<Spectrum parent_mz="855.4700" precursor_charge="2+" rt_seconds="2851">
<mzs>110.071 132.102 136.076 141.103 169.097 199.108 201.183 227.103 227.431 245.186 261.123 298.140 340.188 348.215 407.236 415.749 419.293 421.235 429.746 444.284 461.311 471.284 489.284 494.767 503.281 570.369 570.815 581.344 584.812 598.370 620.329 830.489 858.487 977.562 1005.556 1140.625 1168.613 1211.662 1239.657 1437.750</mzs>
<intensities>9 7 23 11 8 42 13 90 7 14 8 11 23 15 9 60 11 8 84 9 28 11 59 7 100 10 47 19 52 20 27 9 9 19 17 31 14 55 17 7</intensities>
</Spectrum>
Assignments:
  132.10 y1
  245.19 y2
  471.28 y4
  461.31 b1
  598.37 b2
  858.49 b4
  1005.56 b5
  503.28 b5^2+
  1168.61 b6
  584.81 b6^2+
  1239.66 b7
  620.33 b7^2+
  581.34 b2-NH3
  494.77 b5-NH3^2+
  570.37 a2
  830.49 a4
  977.56 a5
  1140.63 a6
  1211.66 a7
  298.14 APE internal
  340.19 PEL internal
  110.07 imm H
  136.08 imm Y
Sequences that fit:
  [iTRAQ8plex]-RHPYFYAPELL (99%)
Monoisotopic mass: 1708.9244 Da | Mass error: +0.6 ppm | Backbone bonds with an ion: 8 of 10 | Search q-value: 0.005 | Neutral mass: 1708.925 Da | Termini: one end was not made by the enzyme | Order taken from the database: P3-Y4, P8-E9

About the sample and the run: Taxon: Capra hircus. Sample details: strain: Anhui white goat; material: ovary; itraq mix: prepubertal and pubertal ovaries. Protease used: trypsin. The peptides were measured on Q Exactive HF.